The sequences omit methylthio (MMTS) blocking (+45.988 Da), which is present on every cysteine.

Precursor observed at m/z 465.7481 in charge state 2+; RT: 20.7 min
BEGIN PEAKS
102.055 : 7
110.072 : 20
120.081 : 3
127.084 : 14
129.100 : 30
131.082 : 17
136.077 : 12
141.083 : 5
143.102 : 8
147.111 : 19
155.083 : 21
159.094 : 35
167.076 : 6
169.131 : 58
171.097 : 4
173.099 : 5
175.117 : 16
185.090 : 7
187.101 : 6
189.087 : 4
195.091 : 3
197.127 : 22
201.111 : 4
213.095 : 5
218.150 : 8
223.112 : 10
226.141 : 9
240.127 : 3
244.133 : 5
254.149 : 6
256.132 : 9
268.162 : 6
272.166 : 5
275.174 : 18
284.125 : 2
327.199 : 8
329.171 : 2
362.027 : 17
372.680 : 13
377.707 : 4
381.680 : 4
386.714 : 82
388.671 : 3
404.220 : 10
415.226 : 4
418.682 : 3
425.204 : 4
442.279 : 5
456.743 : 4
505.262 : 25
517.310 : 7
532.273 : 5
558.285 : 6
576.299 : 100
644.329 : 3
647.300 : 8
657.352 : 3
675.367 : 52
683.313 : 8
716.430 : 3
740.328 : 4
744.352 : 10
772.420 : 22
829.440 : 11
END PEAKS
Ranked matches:
  TGPVATEGAK, probability 99%
Precursor mass error: -0.2 ppm
Intensity explained: 53%
Backbone bonds with an ion: 8 of 9
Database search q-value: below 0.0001
Source protein: Adenylyl cyclase-associated protein (CAP1, A0A1D5Q032)
Location: 203-212
Protein's organism: Gallus gallus
Observed mass: 929.482 Da
Order taken from the database: T6-E7
Ion assignments: 576.299: y(6), 386.714: y(8)^2+, 675.367: y(7), 505.262: y(5), 197.127: internal PV, 772.420: y(8), 155.083: internal GP, 147.111: y(1), 275.174: y(3), 131.082: a(2), 829.440: y(9), 256.132: b(3), 218.150: y(2), 102.055: E immonium, 558.285: y(6)-18, 254.149: internal GPV, 244.133: y(5)-18^2+, 415.226: y(9)^2+, 377.707: y(8)-18^2+, 456.743: parent-18^2+, 657.352: y(7)-18

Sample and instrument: The biological material was derived from Gallus gallus. Spleen homogenized in SDS buffer, FASP digestion with trypsin/LysC after TCEP reduction and MMTS alkylation; nanoAcquity UPLC RP-18 160 min gradient, Q Exactive, data-dependent top-12 MS/MS, label-free quantification. Protein cleavage by trypsin. The instrument was Q Exactive.